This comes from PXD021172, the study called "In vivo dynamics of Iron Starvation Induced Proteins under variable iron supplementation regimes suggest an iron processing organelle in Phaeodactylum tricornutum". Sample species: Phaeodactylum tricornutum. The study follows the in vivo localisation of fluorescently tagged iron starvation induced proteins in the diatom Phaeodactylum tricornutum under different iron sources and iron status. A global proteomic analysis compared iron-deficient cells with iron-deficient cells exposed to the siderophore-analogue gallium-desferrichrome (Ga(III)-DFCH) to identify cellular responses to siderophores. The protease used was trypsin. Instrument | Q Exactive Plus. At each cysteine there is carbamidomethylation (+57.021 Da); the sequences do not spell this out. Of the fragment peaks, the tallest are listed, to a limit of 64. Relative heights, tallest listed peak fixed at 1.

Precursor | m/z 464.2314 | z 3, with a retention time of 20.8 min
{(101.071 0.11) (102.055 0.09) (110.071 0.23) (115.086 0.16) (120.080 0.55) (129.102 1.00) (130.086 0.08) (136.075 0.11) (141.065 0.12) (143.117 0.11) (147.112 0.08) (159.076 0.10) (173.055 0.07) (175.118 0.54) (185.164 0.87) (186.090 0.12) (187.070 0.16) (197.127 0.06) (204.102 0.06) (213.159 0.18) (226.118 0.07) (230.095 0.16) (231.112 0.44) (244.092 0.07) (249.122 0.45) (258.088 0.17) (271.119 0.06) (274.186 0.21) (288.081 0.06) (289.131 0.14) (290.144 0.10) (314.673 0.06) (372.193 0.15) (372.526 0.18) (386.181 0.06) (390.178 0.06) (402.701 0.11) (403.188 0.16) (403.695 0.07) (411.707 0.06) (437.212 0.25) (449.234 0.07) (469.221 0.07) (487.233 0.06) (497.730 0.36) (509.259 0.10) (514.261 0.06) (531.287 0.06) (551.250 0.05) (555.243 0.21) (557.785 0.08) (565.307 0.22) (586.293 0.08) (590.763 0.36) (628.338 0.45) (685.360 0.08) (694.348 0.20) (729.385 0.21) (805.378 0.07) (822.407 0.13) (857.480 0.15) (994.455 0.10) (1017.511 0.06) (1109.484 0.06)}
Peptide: EFPCKTPQEVR (secure)
Modifications: only the fixed ones; Molecular formula: C60H95N17O19S; Calculated mass: 1389.6711 Da; Share of listed intensity explained: 33%; Bond coverage: 8 of 10; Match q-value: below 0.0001; Source protein: sulfate adenylyltransferase (PHATRDRAFT_42282, B7GA44); Position in protein: 164-174; Order not shown by the fragments: E1-F2, Q8-E9
Fragment annotation:
- 101.071: imm. Q
- 102.055: a1
- 120.080: imm. F
- 175.118: y1
- 249.122: a2
- 274.186: y2
- 314.673: y5 2+
- 372.193: y9 3+
- 372.526: y9 3+ M+1
- 386.181: internal PCK
- 390.178: internal CKT
- 487.233: internal PCKT
- 509.259: y8 2+
- 514.261: y4-NH3
- 531.287: y4
- 557.785: y9 2+
- 628.338: y5
- 729.385: y6
- 857.480: y7
- 1017.511: y8